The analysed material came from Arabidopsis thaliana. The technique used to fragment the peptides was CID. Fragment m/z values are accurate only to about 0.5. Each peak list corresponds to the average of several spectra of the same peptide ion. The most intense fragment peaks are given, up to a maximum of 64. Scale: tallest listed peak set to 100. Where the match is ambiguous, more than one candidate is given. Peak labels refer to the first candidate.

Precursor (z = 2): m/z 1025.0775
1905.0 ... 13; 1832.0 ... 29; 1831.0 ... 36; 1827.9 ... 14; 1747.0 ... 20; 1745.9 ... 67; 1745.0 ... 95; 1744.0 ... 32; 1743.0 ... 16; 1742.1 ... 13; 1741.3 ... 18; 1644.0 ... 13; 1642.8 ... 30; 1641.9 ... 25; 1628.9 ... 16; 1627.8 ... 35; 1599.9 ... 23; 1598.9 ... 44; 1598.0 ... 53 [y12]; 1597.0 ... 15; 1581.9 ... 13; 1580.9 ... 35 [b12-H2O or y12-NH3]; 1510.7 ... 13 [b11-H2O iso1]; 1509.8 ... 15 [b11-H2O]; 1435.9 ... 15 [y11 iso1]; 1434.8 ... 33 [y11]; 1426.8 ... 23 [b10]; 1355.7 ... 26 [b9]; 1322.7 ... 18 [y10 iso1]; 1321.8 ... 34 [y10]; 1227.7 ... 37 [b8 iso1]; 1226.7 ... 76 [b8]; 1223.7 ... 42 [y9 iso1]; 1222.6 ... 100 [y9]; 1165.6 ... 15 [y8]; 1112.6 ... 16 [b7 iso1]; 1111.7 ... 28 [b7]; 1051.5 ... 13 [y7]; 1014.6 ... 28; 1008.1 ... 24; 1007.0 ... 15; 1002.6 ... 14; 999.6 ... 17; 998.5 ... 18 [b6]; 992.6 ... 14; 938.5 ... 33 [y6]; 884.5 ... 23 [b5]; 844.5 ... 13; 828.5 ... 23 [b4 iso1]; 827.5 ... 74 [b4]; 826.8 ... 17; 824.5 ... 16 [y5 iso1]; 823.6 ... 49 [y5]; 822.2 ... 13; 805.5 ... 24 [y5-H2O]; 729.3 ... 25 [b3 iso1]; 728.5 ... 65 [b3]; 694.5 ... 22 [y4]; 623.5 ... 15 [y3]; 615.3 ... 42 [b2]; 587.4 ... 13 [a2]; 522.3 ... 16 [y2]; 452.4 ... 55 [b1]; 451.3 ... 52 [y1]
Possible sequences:
- [iTRAQ8plex]-FYLVGNIDEATAK[iTRAQ8plex], 99%
Modified residues: an iTRAQ 8-plex tag on the N-terminus and an iTRAQ 8-plex tag on K13; Chemical formula: C80[13C]14H149N21[15N]2O27; Backbone bonds with an ion: 12 of 12; Source protein: ATP synthase subunit beta, chloroplastic (atpB, P19366); Residues: 474-486; Order not fixed by the main ion series: none